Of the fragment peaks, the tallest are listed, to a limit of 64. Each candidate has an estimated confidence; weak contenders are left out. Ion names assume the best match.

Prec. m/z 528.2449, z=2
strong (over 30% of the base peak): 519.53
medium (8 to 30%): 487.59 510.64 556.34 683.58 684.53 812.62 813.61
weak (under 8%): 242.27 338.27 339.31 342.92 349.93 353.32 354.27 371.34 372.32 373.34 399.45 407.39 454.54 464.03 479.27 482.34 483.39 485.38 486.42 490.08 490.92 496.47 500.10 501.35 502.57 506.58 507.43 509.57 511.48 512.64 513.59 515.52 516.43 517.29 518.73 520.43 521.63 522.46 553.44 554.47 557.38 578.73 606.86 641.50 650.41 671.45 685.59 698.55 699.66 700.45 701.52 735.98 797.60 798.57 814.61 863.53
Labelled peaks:
519.53 precursor-H2O²⁺
556.34 y4
684.53 y5
482.34 b4-H2O
557.38 y4 iso1
700.45 b6-H2O
485.38 y3
685.59 y5 iso1
553.44 b5-H2O
338.27 y2
354.27 b3-H2O
797.60 y6
798.57 y6 iso1
554.47 b5-H2O iso1
Best hit: EELQAM[Oxidation]YR - 99%
Elemental formula: C44H70N12O16S | Matched intensity: 52% | Bonds covered: 5 of 7 | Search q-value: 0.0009 | Neutral mass: 1054.475 Da | Order not fixed by the main ion series: Y7-R8

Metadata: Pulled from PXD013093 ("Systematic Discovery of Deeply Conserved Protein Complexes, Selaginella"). Organism(s): Selaginella moellendorffii. Recorded for this sample: run type: fraction series; material: green tissue; extract: native protein extract, size exclusion chromatography; fraction: SEC fraction 12. Proteolysis: trypsin. What were the spectra measured on? Orbitrap Fusion Lumos. The fragment scans are low resolution (about ±0.5 m/z).